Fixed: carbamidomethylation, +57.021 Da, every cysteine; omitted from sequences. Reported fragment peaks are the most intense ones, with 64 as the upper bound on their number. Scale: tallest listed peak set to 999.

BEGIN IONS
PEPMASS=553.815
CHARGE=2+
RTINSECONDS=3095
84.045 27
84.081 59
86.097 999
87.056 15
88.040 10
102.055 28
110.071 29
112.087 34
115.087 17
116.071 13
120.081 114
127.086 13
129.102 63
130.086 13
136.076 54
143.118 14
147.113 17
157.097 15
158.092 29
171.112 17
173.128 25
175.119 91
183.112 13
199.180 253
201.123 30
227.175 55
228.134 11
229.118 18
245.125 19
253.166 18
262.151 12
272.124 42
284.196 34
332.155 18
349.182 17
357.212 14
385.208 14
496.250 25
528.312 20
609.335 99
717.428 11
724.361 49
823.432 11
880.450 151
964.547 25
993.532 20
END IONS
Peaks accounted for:
175.119,y1+ +R
262.151,y2+ +S
349.182,y3+ +S
496.250,y4+ +F
609.335,y5+ +L
724.361,y6+ +D
823.432,y7+ +V
880.450,y8+ +G
993.532,y9+ +I
227.175,b2+ +II
284.196,b3+ +G
158.092,y1-NH3+
245.125,y2-NH3+
332.155,y3-NH3+
199.180,a2+
129.102,int. GV-CO
143.118,int. IG-CO
157.097,int. GV
171.112,int. IG
201.123,int. DL-CO
229.118,int. DL
272.124,int. GVD
385.208,int. IGVD
86.097,imm L/I
88.040,imm D
112.087,imm R-NH3
120.081,imm F
Best hit: IIGVDLFSSR, high
Modifications: none
Chemical formula: C50H83N13O15
Calculated mass: 1105.6132 Da
Intensity explained: 84%
Bonds covered: 9 of 9
Residues the ladder does not order: none

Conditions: Protease: trypsin. Acquired with HCD fragmentation.